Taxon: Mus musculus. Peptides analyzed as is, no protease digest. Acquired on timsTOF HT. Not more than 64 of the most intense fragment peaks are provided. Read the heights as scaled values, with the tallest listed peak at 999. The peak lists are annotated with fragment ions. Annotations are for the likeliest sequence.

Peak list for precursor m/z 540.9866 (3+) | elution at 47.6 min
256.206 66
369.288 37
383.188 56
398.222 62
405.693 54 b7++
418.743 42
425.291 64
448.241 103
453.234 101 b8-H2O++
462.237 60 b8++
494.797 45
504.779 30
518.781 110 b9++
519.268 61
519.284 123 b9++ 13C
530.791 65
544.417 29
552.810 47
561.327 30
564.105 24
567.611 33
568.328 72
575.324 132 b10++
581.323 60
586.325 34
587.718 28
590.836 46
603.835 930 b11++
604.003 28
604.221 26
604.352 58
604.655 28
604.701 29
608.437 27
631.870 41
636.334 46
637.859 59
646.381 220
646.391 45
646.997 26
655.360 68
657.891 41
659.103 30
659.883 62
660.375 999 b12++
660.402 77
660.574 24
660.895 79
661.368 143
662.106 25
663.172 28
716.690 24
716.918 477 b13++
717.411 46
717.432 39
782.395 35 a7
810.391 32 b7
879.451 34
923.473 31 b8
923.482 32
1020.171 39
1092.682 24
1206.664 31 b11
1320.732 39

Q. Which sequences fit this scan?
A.
1. AEQTHRSILLGLLLG (99%)